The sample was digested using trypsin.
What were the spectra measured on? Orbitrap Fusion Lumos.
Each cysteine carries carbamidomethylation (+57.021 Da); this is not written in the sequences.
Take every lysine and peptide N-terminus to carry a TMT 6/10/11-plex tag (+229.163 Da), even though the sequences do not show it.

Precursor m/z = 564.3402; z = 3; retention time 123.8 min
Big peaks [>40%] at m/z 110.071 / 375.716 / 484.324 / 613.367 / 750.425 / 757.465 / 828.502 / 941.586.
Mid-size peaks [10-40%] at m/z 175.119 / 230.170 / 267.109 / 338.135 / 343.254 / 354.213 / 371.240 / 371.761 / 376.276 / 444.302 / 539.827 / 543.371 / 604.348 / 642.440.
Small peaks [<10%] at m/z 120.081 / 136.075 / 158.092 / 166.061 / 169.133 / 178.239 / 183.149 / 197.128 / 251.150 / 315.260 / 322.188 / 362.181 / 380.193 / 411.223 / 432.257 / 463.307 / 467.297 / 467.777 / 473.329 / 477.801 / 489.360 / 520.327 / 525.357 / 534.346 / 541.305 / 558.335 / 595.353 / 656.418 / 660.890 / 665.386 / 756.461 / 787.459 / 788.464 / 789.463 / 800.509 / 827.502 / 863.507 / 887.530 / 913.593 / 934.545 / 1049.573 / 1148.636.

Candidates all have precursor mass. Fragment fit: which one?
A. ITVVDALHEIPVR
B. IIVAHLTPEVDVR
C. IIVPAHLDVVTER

The peptide is ITVVDALHEIPVR (A).

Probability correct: 0.99
Fragment annotation: [(175.119, "y1"), (371.240, "y3"), (484.324, "y4"), (613.367, "y5"), (750.425, "y6"), (375.716, "y6^2+"), (863.507, "y7"), (432.257, "y7^2+"), (934.545, "y8"), (467.777, "y8^2+"), (1049.573, "y9"), (1148.636, "y10"), (343.254, "b1"), (444.302, "b2"), (543.371, "b3"), (642.440, "b4"), (757.465, "b5"), (828.502, "b6"), (941.586, "b7"), (539.827, "b8^2+"), (604.348, "b9^2+"), (660.890, "b10^2+"), (158.092, "y1-NH3"), (354.213, "y3-NH3"), (467.297, "y4-NH3"), (595.353, "y5-H2O"), (525.357, "b3-H2O"), (315.260, "a1"), (800.509, "a6"), (913.593, "a7"), (558.335, "parent-H2O^3+"), (169.133, "int PV-CO"), (197.128, "int PV"), (251.150, "int LH"), (267.109, "int HE"), (322.188, "int ALH"), (362.181, "int LHE-H2O"), (380.193, "int LHE"), (110.071, "immonium H"), (230.170, "tag ion")]